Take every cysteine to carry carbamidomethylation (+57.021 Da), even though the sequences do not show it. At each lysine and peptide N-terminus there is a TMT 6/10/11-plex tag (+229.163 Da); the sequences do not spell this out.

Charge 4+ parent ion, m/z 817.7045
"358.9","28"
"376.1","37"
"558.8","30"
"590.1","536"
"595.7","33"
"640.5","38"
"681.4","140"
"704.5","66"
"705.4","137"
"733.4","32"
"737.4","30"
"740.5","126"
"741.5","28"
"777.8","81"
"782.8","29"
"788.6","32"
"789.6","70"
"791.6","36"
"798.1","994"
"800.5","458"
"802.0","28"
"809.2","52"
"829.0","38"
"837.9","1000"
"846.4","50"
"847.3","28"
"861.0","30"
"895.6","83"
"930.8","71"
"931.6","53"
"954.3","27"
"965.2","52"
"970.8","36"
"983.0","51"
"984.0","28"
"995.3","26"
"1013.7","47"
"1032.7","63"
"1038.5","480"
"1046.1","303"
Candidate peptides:
1. EKPSYDTEADPSEGLMNVLKK, 99%
Mods: only the fixed ones
Theoretical neutral mass: 3266.7880 Da
Error: +0.3 ppm
Matched intensity: 58%
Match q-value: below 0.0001
Taxon: Mus musculus
Neutral mass: 3266.789 Da
Stretches of unproven order: E1-D6, P11-E13, L15-L19
Assigned peaks:
"358.9","28" none
"376.1","37" y1+
"558.8","30" none
"590.1","536" b6++
"595.7","33" none
"640.5","38" b7++
"681.4","140" y8++
"704.5","66" none
"705.4","137" b8++
"733.4","32" y2+
"737.4","30" none
"740.5","126" b9++
"741.5","28" none
"777.8","81" none
"782.8","29" none
"788.6","32" none
"789.6","70" none
"791.6","36" none
"798.1","994" b10++
"800.5","458" none
"802.0","28" none
"809.2","52" none
"829.0","38" none
"837.9","1000" y11++
"846.4","50" none
"847.3","28" none
"861.0","30" none
"895.6","83" none
"930.8","71" y13++
"931.6","53" none
"954.3","27" none
"965.2","52" none
"970.8","36" none
"983.0","51" b14++
"984.0","28" none
"995.3","26" y14++
"1013.7","47" none
"1032.7","63" none
"1038.5","480" none
"1046.1","303" none

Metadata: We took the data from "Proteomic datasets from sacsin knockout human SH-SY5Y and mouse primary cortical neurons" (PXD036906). The biological material was derived from Mus musculus. Protein cleavage by trypsin. The peptide ions were fragmented by CID. Expect fragment mass errors of up to 0.5 m/z.